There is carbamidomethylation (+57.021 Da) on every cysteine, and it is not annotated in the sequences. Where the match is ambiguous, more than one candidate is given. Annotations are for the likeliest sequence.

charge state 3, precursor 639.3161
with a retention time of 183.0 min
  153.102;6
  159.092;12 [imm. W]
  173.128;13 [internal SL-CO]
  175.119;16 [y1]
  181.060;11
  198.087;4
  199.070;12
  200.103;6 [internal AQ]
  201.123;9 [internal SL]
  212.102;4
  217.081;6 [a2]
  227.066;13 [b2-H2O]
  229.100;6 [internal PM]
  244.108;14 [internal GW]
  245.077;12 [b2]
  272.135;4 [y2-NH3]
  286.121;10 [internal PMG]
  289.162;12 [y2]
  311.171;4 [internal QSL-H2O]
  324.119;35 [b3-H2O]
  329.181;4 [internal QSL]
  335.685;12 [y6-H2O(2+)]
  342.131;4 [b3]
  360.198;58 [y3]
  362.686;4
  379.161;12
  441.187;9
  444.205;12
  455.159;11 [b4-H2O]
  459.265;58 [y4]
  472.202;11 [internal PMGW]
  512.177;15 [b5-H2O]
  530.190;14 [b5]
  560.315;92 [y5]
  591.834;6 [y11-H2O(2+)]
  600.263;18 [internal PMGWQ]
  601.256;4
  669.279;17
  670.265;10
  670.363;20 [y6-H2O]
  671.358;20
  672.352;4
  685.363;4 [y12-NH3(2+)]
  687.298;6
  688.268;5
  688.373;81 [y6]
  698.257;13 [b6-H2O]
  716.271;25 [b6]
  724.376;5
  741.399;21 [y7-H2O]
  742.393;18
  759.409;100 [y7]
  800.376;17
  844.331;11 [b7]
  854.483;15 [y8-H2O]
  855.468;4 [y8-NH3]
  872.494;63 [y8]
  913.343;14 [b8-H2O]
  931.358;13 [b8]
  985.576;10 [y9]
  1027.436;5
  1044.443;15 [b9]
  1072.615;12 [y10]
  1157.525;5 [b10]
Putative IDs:
1. EDPMGWQSLLAQTVANR (firm)
Elemental formula: C82H130N24O27S | Calculated monoisotopic mass: 1914.9258 Da | Error: +0.4 ppm | Intensity explained: 83% | Backbone bonds with an ion: 14 of 16 | From protein: Anaphase-promoting complex subunit 1 (ANAPC1, Q9H1A4) | Taxon: Homo sapiens | Stretches of unproven order: E1-D2, M4-G5

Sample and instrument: Organism(s): Homo sapiens. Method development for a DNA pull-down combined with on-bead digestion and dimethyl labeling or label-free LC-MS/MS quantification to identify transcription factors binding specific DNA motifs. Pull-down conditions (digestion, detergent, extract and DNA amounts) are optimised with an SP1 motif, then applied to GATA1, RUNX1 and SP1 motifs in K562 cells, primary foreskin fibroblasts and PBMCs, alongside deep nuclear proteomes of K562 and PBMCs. Experimental condition: strain: K562; treatment: none (nuclear proteome); extract: nuclear extract, FASP digest; method: label-free, SAX fractionation; fraction: SAX pH 3. Digestion protease: trypsin. Fragmentation method: HCD.